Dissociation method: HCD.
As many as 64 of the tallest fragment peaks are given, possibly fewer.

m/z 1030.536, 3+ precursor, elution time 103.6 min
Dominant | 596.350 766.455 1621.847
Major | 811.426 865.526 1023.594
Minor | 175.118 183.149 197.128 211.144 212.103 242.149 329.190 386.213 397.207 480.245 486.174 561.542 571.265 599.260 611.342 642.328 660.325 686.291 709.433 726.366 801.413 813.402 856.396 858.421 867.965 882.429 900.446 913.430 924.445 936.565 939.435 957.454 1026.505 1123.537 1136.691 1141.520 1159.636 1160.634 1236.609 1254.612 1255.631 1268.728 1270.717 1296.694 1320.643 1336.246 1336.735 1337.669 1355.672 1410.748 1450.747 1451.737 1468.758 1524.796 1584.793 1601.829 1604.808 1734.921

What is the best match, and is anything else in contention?
1. PLADTIDSSGPSLTLPNGGC(cam)LSAVGLPLGPGR, probability 99%

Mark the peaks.
m/z 175.12: y1 +R
m/z 329.19: y3 +PG
m/z 386.21: y4 +G
m/z 596.35: y6 +PL
m/z 709.43: y7 +L
m/z 766.46: y8 +G
m/z 865.53: y9 +V
m/z 936.57: y10 +A
m/z 1023.59: y11 +S
m/z 1136.69: y12 +L
m/z 1296.69: y13 +C(cam)
m/z 1410.75: y15 +GG
m/z 1524.80: y16 +N
m/z 1621.85: y17 +P
m/z 811.43: y17²⁺
m/z 1734.92: y18 +L
m/z 867.97: y18²⁺
m/z 211.14: b2 +PL
m/z 397.21: b4 +AD
m/z 611.34: b6 +TI
m/z 726.37: b7 +D
m/z 813.40: b8 +S
m/z 900.45: b9 +S
m/z 957.45: b10 +G
m/z 1141.52: b12 +PS
m/z 1254.61: b13 +L
m/z 1355.67: b14 +T
m/z 1468.76: b15 +L
m/z 1604.81: y17-NH3
m/z 480.25: b5-H2O
m/z 882.43: b9-H2O
m/z 939.44: b10-H2O
m/z 1123.54: b12-H2O
m/z 1236.61: b13-H2O
m/z 1337.67: b14-H2O
m/z 1450.75: b15-H2O
m/z 183.15: a2
m/z 212.10: PN internal
m/z 486.17: PNGGC(cam) internal
m/z 599.26: PNGGC(cam)L internal

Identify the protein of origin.
Histone-lysine N-methyltransferase EHMT2 (EHMT2, Q96KQ7), residues 598 to 629.

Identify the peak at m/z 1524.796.
The peak at m/z 1524.796 belongs to y16, i.e. the last 16 residues (NGGCLSAVGLPLGPGR), charge 1+.

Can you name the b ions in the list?
b2, b4, b6, b7, b8, b9, b10, b12, b13, b14 and b15.